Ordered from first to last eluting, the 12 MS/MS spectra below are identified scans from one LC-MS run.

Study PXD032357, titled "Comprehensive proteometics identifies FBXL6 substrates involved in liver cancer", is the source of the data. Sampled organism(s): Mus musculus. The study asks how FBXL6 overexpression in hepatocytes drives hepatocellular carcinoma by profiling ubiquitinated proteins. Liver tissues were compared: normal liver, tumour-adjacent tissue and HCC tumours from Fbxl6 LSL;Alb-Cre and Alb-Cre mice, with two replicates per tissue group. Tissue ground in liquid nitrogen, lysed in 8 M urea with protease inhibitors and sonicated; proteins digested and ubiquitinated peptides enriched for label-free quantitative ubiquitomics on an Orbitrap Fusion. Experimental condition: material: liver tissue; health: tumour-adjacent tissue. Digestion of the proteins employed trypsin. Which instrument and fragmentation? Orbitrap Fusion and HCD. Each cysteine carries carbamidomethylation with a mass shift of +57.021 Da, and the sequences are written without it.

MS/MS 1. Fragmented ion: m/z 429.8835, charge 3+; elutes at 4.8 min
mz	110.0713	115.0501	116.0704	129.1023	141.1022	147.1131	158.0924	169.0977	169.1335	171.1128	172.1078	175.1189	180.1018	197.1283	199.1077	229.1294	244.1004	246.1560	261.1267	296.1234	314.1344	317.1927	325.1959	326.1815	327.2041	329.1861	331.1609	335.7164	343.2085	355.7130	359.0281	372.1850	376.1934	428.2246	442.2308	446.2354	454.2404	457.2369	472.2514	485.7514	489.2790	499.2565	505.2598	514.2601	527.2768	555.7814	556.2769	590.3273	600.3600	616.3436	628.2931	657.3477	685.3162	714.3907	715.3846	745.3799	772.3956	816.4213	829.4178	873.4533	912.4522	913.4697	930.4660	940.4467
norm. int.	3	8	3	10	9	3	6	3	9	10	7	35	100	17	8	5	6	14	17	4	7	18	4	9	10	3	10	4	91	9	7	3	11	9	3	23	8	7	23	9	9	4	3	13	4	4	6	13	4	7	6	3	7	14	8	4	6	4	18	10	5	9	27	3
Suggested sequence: IM[Oxidation]PTDK[GG]EPAR
How sure: very high, 99%
Modifications: oxidation on M2 and a diglycine remnant of ubiquitin on K6 | Share of listed intensity explained: 45% | Bonds covered: 8 of 9 | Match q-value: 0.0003
Peak assignments: 175.1189 y1; 246.1560 y2; 343.2085 y3; 172.1078 y3++; 472.2514 y4; 714.3907 y5; 829.4178 y6; 930.4660 y7; 514.2601 y8++; 261.1267 b2; 158.0924 y1-NH3; 229.1294 y2-NH3; 325.1959 y3-H2O; 326.1815 y3-NH3; 454.2404 y4-H2O; 912.4522 y7-H2O; 505.2598 y8-H2O++; 197.1283 b2-CH4SO; 296.1234 int. PTD-H2O; 314.1344 int. PTD; 685.3162 int. PTDK[GG]E

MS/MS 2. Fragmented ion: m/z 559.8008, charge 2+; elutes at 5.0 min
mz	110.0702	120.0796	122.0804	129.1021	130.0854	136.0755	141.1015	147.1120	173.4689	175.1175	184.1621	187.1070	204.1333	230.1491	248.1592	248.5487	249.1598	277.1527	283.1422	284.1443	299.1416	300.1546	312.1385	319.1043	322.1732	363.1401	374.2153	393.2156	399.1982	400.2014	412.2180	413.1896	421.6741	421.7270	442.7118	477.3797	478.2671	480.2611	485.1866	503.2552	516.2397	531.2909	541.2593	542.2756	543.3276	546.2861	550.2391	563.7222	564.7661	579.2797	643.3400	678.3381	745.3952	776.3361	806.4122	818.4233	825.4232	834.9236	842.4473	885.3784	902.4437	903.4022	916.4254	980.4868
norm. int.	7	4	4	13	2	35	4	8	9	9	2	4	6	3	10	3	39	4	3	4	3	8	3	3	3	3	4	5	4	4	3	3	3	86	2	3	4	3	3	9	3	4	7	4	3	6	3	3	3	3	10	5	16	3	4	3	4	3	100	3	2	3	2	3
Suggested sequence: YLPK[GG]EQAR
How sure: very high, 98%
Modifications: a diglycine remnant of ubiquitin on K4 | Share of listed intensity explained: 59% | Bonds covered: 5 of 7 | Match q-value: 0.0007
Peak assignments: 175.1175 y1; 374.2153 y3; 503.2552 y4; 842.4473 y6; 421.7270 y6++; 478.2671 y7++; 277.1527 b2; 745.3952 b5; 825.4232 y6-NH3; 249.1598 a2; 136.0755 imm(Y)

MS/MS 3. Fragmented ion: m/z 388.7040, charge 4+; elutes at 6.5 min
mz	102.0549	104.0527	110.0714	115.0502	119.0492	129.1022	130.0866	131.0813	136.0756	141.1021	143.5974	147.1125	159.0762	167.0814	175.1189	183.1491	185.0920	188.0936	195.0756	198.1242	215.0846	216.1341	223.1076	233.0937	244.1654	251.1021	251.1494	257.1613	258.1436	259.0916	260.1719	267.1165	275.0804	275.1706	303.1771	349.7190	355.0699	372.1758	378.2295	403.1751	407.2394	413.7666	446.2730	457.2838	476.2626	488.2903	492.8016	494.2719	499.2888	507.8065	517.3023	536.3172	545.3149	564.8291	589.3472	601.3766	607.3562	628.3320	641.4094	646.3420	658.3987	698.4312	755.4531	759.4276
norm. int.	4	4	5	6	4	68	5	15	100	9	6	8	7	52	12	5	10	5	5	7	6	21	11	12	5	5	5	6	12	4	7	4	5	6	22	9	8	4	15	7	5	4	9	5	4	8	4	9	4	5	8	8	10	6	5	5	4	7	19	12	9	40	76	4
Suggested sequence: EMYSASKPLK[GG]GAR
How sure: very high, 99%
Modifications: a diglycine remnant of ubiquitin on K10 | Share of listed intensity explained: 35% | Bonds covered: 6 of 12 | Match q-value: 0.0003
Peak assignments: 175.1189 y1; 303.1771 y3; 545.3149 y4; 658.3987 y5; 755.4531 y6; 378.2295 y6++; 564.8291 y10++; 102.0549 a1; 233.0937 a2; 104.0527 imm(M); 136.0756 imm(Y)

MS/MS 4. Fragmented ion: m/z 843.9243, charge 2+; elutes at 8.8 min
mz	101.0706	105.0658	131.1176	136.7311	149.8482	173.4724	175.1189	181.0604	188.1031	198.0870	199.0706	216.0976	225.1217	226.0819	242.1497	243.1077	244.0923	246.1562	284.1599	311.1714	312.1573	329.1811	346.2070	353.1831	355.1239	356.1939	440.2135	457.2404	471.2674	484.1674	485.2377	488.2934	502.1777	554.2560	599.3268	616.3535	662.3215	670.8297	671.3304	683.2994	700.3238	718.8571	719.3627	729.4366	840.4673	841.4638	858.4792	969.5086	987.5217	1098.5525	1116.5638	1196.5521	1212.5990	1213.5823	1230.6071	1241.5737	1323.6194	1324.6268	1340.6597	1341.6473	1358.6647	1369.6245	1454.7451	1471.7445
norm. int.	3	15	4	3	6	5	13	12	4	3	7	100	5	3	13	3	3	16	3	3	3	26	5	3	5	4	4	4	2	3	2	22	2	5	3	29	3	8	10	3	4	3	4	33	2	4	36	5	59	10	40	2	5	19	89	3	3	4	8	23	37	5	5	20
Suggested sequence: SQLQNEEELQK[GG]AR
How sure: very high, 99%
Modifications: a diglycine remnant of ubiquitin on K11 | Share of listed intensity explained: 87% | Bonds covered: 11 of 12 | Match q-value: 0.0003
Peak assignments: 175.1189 y1; 246.1562 y2; 488.2934 y3; 616.3535 y4; 729.4366 y5; 858.4792 y6; 987.5217 y7; 1116.5638 y8; 1230.6071 y9; 1358.6647 y10; 1471.7445 y11; 216.0976 b2; 329.1811 b3; 457.2404 b4; 700.3238 b6; 471.2674 y3-NH3; 599.3268 y4-NH3; 840.4673 y6-H2O; 969.5086 y7-H2O; 1098.5525 y8-H2O; 1212.5990 y9-H2O; 1213.5823 y9-NH3; 1340.6597 y10-H2O; 1341.6473 y10-NH3; 670.8297 y10-H2O++; 198.0870 b2-H2O; 199.0706 b2-NH3; 311.1714 b3-H2O; 312.1573 b3-NH3; 440.2135 b4-NH3; 554.2560 b5-NH3; 683.2994 b6-NH3; 188.1031 a2; 226.0819 int. NE-H2O; 242.1497 int. QL; 243.1077 int. QN; 244.0923 int. NE; 356.1939 int. LQN; 485.2377 int. LQNE; 502.1777 int. NEEE; 101.0706 imm(Q); 671.3304 y10-H2O++ iso1

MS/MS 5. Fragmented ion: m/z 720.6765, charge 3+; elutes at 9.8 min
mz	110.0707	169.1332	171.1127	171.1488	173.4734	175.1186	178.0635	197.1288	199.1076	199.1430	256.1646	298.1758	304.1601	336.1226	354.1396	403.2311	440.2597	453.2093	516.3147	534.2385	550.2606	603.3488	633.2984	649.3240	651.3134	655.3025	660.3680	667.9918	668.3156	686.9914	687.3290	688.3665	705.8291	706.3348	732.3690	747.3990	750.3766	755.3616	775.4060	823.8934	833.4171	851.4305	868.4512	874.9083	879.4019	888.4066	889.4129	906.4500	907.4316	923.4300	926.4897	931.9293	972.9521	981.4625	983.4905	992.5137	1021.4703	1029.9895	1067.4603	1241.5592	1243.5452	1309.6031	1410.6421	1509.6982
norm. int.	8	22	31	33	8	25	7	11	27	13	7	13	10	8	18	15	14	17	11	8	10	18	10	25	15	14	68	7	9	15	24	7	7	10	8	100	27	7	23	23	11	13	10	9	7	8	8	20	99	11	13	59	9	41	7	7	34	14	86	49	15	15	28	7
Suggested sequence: TPVSEHVTK[GG]CCSGSLVER
How sure: very high, 99%
Modifications: a diglycine remnant of ubiquitin on K9 | Share of listed intensity explained: 77% | Bonds covered: 17 of 17 | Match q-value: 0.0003
Peak assignments: 175.1186 y1; 304.1601 y2; 403.2311 y3; 516.3147 y4; 603.3488 y5; 660.3680 y6; 747.3990 y7; 907.4316 y8; 1067.4603 y9; 534.2385 y9++; 1309.6031 y10; 655.3025 y10++; 1410.6421 y11; 705.8291 y11++; 1509.6982 y12; 755.3616 y12++; 823.8934 y13++; 888.4066 y14++; 931.9293 y15++; 981.4625 y16++; 1029.9895 y17++; 686.9914 y17+++; 199.1076 b2; 298.1758 b3; 651.3134 b6; 750.3766 b7; 851.4305 b8; 879.4019 b15++; 889.4129 y8-H2O; 972.9521 y16-NH3++; 1021.4703 y17-NH3++; 633.2984 b6-H2O; 732.3690 b7-H2O; 833.4171 b8-H2O; 171.1127 a2; 169.1332 int. PV-CO; 197.1288 int. PV; 354.1396 int. SEH; 453.2093 int. VSEH; 550.2606 int. PVSEH; 110.0707 imm(H); 687.3290 y17+++ iso1; 706.3348 y11++ iso1

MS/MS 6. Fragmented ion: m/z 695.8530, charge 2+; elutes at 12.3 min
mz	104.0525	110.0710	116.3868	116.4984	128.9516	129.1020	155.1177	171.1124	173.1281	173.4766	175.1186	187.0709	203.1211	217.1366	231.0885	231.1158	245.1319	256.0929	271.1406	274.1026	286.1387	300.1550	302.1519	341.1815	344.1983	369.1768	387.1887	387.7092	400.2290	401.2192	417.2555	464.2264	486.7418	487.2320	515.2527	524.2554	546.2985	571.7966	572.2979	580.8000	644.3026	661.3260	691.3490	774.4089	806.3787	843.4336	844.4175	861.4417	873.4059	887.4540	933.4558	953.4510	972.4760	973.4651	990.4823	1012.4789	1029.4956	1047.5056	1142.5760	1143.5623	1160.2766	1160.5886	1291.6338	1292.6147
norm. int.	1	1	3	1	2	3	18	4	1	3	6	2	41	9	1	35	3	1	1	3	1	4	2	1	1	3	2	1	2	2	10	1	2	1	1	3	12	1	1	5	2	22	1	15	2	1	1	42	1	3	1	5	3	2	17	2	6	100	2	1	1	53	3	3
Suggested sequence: VMIGESIDEK[GG]R
How sure: very high, 99%
Modifications: a diglycine remnant of ubiquitin on K10 | Share of listed intensity explained: 88% | Bonds covered: 10 of 10 | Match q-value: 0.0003
Peak assignments: 175.1186 y1; 417.2555 y2; 546.2985 y3; 661.3260 y4; 774.4089 y5; 387.7092 y5++; 861.4417 y6; 990.4823 y7; 1047.5056 y8; 524.2554 y8++; 1160.5886 y9; 580.8000 y9++; 1291.6338 y10; 231.1158 b2; 344.1983 b3; 401.2192 b4; 400.2290 y2-NH3; 644.3026 y4-NH3; 843.4336 y6-H2O; 844.4175 y6-NH3; 972.4760 y7-H2O; 973.4651 y7-NH3; 486.7418 y7-H2O++; 487.2320 y7-NH3++; 1029.4956 y8-H2O; 515.2527 y8-H2O++; 1142.5760 y9-H2O; 1143.5623 y9-NH3; 571.7966 y9-H2O++; 203.1211 a2; 171.1124 int. IG; 187.0709 int. GE; 217.1366 int. MI-CO; 245.1319 int. MI; 256.0929 int. GES-H2O; 274.1026 int. GES; 300.1550 int. IGE; 302.1519 int. MIG; 387.1887 int. IGES; 104.0525 imm(M); 572.2979 y9-H2O++ iso1

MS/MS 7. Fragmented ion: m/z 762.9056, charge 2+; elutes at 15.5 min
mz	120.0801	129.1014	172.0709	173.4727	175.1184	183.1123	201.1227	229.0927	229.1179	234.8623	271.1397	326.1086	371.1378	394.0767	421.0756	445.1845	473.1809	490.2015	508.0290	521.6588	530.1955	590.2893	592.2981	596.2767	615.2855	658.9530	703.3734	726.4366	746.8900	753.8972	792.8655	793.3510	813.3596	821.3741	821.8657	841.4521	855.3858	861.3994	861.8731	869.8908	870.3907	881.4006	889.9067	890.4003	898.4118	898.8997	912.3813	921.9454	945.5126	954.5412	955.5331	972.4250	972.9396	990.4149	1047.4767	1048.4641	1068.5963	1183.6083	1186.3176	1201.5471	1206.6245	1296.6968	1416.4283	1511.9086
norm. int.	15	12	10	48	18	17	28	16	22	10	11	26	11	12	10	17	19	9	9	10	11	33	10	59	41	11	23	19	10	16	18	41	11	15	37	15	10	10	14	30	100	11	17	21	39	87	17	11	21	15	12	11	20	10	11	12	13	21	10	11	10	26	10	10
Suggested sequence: EVLDNLDSHLK[GG]K
How sure: high, 85%
Lower-ranked matches: another sequence or form, very low, 15%
Modifications: a diglycine remnant of ubiquitin on K11 | Share of listed intensity explained: 15% | Bonds covered: 6 of 11 | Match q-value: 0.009
Peak assignments: 726.4366 y5; 841.4521 y6; 954.5412 y7; 1068.5963 y8; 1183.6083 y9; 592.2981 y9++; 1296.6968 y10; 229.1179 b2; 129.1014 y1-H2O; 201.1227 a2; 753.8972 prec-H2O++

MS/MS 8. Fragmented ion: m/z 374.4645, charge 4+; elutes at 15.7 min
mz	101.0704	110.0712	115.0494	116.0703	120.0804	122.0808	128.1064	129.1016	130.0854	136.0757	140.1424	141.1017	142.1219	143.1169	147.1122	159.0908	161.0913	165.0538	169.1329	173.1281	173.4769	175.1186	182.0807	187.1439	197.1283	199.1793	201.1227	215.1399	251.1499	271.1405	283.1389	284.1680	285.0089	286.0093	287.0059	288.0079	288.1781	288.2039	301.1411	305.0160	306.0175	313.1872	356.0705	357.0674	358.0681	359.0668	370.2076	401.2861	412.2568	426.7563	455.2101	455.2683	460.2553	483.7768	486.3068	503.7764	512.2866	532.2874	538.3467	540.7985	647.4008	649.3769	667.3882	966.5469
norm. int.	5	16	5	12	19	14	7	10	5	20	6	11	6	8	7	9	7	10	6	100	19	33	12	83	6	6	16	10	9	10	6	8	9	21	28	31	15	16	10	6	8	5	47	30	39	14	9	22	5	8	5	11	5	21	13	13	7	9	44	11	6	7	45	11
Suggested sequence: SLTINGK[GG]EHLLR
How sure: very high, 99%
Modifications: a diglycine remnant of ubiquitin on K7 | Share of listed intensity explained: 36% | Bonds covered: 9 of 11 | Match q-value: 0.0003
Peak assignments: 175.1186 y1; 288.2039 y2; 401.2861 y3; 538.3467 y4; 667.3882 y5; 455.2683 y6++; 966.5469 y7; 483.7768 y7++; 540.7985 y8++; 201.1227 b2; 649.3769 y5-H2O; 532.2874 y8-NH3++; 173.1281 a2; 370.2076 prec-NH3++++; 110.0712 imm(H)

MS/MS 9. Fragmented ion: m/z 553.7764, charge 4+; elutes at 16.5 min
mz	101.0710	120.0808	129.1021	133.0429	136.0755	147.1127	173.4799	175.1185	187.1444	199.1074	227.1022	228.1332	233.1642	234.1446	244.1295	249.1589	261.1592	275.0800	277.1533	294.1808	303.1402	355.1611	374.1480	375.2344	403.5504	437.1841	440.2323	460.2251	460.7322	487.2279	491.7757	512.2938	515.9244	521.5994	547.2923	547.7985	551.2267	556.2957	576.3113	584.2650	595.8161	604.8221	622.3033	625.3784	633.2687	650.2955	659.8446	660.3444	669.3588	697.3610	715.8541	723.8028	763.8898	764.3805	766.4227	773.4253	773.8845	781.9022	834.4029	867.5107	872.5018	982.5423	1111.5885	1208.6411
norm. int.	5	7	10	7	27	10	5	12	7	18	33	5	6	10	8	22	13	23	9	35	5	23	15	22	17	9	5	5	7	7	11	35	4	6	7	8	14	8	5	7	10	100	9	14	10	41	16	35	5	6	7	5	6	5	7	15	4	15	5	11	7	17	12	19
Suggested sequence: YLCNVPEQPEDK[GG]IHTVR
How sure: very high, 99%
Modifications: a diglycine remnant of ubiquitin on K12 | Share of listed intensity explained: 74% | Bonds covered: 12 of 16 | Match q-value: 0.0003
Peak assignments: 175.1185 y1; 375.2344 y3; 512.2938 y4; 625.3784 y5; 867.5107 y6; 982.5423 y7; 491.7757 y7++; 1111.5885 y8; 556.2957 y8++; 1208.6411 y9; 604.8221 y9++; 403.5504 y9+++; 781.9022 y12++; 521.5994 y12+++; 277.1533 b2; 437.1841 b3; 551.2267 b4; 650.2955 b5; 547.2923 y8-H2O++; 595.8161 y9-H2O++; 659.8446 y10-H2O++; 660.3444 y10-NH3++; 633.2687 b5-NH3; 249.1589 a2; 622.3033 a5; 199.1074 int. PE-CO; 227.1022 int. PE; 275.0800 int. CN; 355.1611 int. PEQ; 374.1480 int. CNV; 584.2650 int. PEDK[GG]; 101.0710 imm(Q); 133.0429 imm(C(cam)); 136.0755 imm(Y); 547.7985 y8-H2O++ iso1

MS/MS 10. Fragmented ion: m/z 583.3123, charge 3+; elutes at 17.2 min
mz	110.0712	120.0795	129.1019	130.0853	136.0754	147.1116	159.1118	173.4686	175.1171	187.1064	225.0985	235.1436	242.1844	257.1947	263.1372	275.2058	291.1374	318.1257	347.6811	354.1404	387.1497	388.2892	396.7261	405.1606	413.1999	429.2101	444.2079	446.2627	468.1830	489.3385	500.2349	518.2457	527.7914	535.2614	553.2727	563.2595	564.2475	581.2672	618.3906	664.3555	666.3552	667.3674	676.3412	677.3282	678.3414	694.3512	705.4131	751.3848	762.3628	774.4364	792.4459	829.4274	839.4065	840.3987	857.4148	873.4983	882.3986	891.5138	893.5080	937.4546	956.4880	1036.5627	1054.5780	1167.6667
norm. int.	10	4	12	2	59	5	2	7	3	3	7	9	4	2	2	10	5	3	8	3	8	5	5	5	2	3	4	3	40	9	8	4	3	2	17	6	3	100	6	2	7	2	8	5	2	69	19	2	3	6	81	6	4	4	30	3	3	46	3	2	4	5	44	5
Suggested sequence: HSENILYVSSETIKK
How sure: very high, 99%
Modifications: none | Share of listed intensity explained: 90% | Bonds covered: 12 of 14 | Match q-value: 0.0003
Peak assignments: 147.1116 y1; 275.2058 y2; 388.2892 y3; 489.3385 y4; 705.4131 y6; 792.4459 y7; 396.7261 y7++; 891.5138 y8; 446.2627 y8++; 1054.5780 y9; 527.7914 y9++; 1167.6667 y10; 225.0985 b2; 354.1404 b3; 468.1830 b4; 581.2672 b5; 291.1374 b5++; 694.3512 b6; 347.6811 b6++; 857.4148 b7; 429.2101 b7++; 956.4880 b8; 129.1019 y1-H2O; 130.0853 y1-NH3; 257.1947 y2-H2O; 774.4364 y7-H2O; 873.4983 y8-H2O; 1036.5627 y9-H2O; 563.2595 b5-H2O; 676.3412 b6-H2O; 677.3282 b6-NH3; 839.4065 b7-H2O; 553.2727 a5; 666.3552 a6; 159.1118 int. VS-CO; 187.1064 int. VS; 235.1436 int. YV-CO; 242.1844 int. IK; 263.1372 int. YV; 405.1606 int. SSET; 444.2079 int. SENI; 110.0712 imm(H); 136.0754 imm(Y)

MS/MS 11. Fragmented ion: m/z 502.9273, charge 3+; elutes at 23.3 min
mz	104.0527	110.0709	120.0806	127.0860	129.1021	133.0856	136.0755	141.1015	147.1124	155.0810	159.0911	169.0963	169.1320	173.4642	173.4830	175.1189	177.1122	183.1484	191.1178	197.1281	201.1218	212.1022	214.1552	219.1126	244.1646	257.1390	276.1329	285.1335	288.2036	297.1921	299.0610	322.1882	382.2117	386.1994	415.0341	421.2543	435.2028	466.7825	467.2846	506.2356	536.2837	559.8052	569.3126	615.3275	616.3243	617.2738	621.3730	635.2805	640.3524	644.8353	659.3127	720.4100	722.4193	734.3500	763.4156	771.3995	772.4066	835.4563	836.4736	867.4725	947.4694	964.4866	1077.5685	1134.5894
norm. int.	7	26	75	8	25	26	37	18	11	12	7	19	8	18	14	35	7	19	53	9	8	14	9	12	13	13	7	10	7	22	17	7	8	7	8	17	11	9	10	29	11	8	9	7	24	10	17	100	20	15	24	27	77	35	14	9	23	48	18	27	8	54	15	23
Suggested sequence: AFGPGIEGK[GG]DVFR
How sure: very high, 99%
Modifications: a diglycine remnant of ubiquitin on K9 | Share of listed intensity explained: 28% | Bonds covered: 9 of 12 | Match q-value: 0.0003
Peak assignments: 175.1189 y1; 322.1882 y2; 421.2543 y3; 536.2837 y4; 964.4866 y7; 1077.5685 y8; 1134.5894 y9; 616.3243 y10++; 644.8353 y11++; 219.1126 b2; 276.1329 b3; 191.1178 a2; 212.1022 int. GPG; 120.0806 imm(F)

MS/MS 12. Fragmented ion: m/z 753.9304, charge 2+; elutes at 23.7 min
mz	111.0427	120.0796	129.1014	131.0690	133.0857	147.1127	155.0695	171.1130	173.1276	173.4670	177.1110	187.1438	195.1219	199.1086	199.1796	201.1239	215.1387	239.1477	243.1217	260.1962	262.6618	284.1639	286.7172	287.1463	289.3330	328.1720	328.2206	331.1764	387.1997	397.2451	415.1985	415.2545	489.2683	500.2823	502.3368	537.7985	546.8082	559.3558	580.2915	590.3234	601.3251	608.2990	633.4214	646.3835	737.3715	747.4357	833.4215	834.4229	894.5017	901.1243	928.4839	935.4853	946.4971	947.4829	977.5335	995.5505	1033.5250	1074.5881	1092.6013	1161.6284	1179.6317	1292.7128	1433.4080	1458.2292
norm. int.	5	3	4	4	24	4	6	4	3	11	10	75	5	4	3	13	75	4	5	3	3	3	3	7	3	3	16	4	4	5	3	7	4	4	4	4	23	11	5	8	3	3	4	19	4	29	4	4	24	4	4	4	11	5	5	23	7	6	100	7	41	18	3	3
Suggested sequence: TLLSPTFTSGK[GG]LK
How sure: very high, 99%
Modifications: a diglycine remnant of ubiquitin on K11 | Share of listed intensity explained: 76% | Bonds covered: 11 of 12 | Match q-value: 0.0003
Peak assignments: 147.1127 y1; 260.1962 y2; 502.3368 y3; 559.3558 y4; 646.3835 y5; 747.4357 y6; 894.5017 y7; 995.5505 y8; 1092.6013 y9; 546.8082 y9++; 1179.6317 y10; 590.3234 y10++; 1292.7128 y11; 215.1387 b2; 328.2206 b3; 415.2545 b4; 129.1014 y1-H2O; 977.5335 y8-H2O; 489.2683 y8-H2O++; 1074.5881 y9-H2O; 537.7985 y9-H2O++; 1161.6284 y10-H2O; 397.2451 b4-H2O; 187.1438 a2; 171.1130 int. PT-CO; 173.1276 int. LS-CO; 199.1086 int. PT; 201.1239 int. LS; 387.1997 int. SGK[GG]; 500.2823 int. SGK[GG]L; 120.0796 imm(F)